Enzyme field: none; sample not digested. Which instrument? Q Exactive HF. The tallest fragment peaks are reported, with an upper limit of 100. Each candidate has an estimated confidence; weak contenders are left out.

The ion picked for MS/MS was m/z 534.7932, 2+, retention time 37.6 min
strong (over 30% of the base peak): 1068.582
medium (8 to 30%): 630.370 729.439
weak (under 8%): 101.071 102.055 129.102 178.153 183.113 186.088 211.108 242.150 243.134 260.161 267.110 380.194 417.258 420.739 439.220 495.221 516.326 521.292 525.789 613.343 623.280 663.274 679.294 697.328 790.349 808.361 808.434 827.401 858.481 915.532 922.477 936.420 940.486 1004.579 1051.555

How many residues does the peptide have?
Residue count: 9.

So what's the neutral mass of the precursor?
The value is 1067.572 Da, the product of (m/z − 1.00728) and 2.

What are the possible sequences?
[-17.0265]-QVEVNVRNK (confidence 0.99)

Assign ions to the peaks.
1068.582 → precursor
630.370 → y5
729.439 → y6
129.102 → y1-H2O
858.481 → y7
183.113 → a2
613.343 → y5-NH3
516.326 → y4
417.258 → y3
922.477 → b8
211.108 → b2
808.434 → b7
525.789 → precursor-H2O++
420.739 → y7-H2O++
102.055 → imm. E
101.071 → imm. Q
439.220 → b4

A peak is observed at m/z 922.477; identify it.
m/z 922.477 = b8; the first 8 residues (QVEVNVRN), charge 1+.